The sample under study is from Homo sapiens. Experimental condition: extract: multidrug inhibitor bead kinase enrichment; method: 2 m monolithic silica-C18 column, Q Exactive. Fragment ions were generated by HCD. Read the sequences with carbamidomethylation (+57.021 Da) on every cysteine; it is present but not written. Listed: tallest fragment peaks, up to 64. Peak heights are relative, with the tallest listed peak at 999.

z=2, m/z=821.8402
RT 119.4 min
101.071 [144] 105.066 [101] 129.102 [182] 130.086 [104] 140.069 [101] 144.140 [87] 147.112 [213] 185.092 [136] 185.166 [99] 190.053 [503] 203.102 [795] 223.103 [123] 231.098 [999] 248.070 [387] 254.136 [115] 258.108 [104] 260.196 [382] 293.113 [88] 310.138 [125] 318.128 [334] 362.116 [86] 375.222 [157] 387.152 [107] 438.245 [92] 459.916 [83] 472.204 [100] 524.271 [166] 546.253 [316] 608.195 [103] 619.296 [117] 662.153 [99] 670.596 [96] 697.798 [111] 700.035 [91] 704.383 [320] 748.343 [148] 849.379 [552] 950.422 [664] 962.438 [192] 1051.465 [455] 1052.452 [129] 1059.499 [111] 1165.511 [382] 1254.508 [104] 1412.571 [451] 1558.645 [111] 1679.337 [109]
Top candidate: TESCNTTTEDEDLK
Conf.: 0.99
Chemical formula: C63H103N17O32S; Intensity explained: 61%; Order not shown by the fragments: T1-E2, D10-E11
What each peak is: y1-H2O (129.10), y1-NH3 (130.09), y1 (147.11), a2 (203.10), b2 (231.10), SC internal (248.07), y2 (260.20), b3 (318.13), y3 (375.22), y5 (619.30), y12-H2O(2+) (697.80), y6 (748.34), y7 (849.38), y8 (950.42), y9 (1051.47), y10 (1165.51), y12 (1412.57)